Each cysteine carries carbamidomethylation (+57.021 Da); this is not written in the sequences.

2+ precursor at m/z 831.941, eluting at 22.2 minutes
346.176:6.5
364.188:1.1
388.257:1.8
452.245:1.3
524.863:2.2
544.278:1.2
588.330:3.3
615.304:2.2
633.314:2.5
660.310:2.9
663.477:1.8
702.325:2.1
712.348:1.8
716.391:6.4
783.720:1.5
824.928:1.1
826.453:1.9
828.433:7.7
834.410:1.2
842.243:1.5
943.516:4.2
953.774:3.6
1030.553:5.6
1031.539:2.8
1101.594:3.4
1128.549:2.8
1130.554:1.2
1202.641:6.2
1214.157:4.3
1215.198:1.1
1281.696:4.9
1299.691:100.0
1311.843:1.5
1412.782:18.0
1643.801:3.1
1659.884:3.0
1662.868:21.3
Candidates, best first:
1) YSLPTASNLQAELQK | 99%
Elemental formula: C73H119N19O25
Monoisotopic mass: 1661.8625 Da
Neutral mass: 1661.867 Da
Residues the ladder does not order: Y1-S2, A11-E12, L13-K15
Interpreted peaks: 346.176 [b3-H2O+], 364.188 [b3+], 388.257 [y3+], 544.278 [b5-H2O+], 588.330 [y5+], 615.304 [b6-H2O+], 633.314 [b6+], 716.391 [y6+], 834.410 [b8+], 943.516 [y8+], 1030.553 [y9+], 1101.594 [y10+], 1128.549 [b11-H2O+], 1202.641 [y11+], 1281.696 [y12-H2O+], 1299.691 [y12+], 1412.782 [y13+], 1662.868 [parent+]

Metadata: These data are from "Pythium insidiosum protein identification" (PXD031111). Sampled organism(s): Pythium sp. PV So7. For digestion, trypsin was used. Measurements were performed with Bruker Daltonics micrOTOF series as the instrument.